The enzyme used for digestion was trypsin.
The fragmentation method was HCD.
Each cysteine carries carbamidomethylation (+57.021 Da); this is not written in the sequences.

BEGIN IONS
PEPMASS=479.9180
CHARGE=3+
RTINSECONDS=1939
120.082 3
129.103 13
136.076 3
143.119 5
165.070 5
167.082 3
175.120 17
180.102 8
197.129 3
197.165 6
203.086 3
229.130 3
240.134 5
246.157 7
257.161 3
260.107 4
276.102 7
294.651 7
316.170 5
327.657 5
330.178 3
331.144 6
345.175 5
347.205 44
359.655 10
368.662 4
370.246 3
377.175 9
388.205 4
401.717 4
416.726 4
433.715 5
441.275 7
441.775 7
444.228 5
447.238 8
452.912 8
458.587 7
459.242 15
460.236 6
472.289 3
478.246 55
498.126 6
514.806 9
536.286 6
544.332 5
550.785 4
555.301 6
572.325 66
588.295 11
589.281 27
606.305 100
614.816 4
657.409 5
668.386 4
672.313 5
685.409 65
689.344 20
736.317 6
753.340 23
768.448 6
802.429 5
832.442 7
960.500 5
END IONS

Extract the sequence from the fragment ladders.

Precursor record: m/z 479.9180 | charge 3+ | neutral mass 1436.732 Da.

The y ions, taken from the C-terminus, build up from water plus a proton (19.018):
y1 175.120: +156.102 = R
y2 246.157: +71.037 = A
y3 347.205: +101.048 = T
y4 478.246: +131.041 = M
y5 606.305: +128.059 = Q
y6 753.340: +147.035 = M(+15.99)
From the last y ion to the intact peptide (MH+): 684.40 = a stretch of undetermined residues

b ions read from the N-terminal end; the starting point is a proton (1.007):
b2 257.161: +256.154 = tentatively K + Q, order unknown
b3 388.205: +131.044 = M
b4 459.242: +71.037 = A
b5 572.325: +113.083 = L/I
b6 685.409: +113.084 = L/I
b7 832.442: +147.033 = M(+15.99)
b8 960.500: +128.058 = Q

So far the sequence reads (256.154 Da)MALLM(+15.99)QMTAR, with masses in place of the unread parts. Read L as L or I.

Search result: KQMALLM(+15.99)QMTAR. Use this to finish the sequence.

256.154 Da is KQ, whose residues add up to 256.154.
Its calculated mass is 1436.730 Da, and the precursor gives 1436.732.

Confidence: near certain
Marked peaks:
m/z 175.120: y1
m/z 203.086: internal MA
m/z 229.130: y2-NH3
m/z 240.134: b2-NH3
m/z 246.157: y2
m/z 257.161: b2
m/z 260.107: internal QM
m/z 276.102: internal M(+15.99)Q
m/z 294.651: y5-H2O 2+
m/z 316.170: internal MAL
m/z 330.178: y3-NH3
m/z 331.144: internal QMA
m/z 345.175: y6-CH4SO 2+
m/z 347.205: y3
m/z 368.662: y6-NH3 2+
m/z 377.175: y6 2+
m/z 388.205: b3
m/z 401.717: y7-CH4SO 2+
m/z 416.726: b7 2+
m/z 433.715: y7 2+
m/z 444.228: internal QMAL
m/z 458.587: p-CH4SO 3+
m/z 459.242: b4
m/z 460.236: y4-H2O
m/z 478.246: y4
m/z 544.332: a5
m/z 555.301: b5-NH3
m/z 572.325: b5
m/z 588.295: y5-H2O
m/z 589.281: y5-NH3
m/z 606.305: y5
m/z 668.386: b6-NH3
m/z 685.409: b6
m/z 689.344: y6-CH4SO
m/z 736.317: y6-NH3
m/z 753.340: y6
m/z 768.448: b7-CH4SO
m/z 802.429: y7-CH4SO
m/z 832.442: b7
m/z 960.500: b8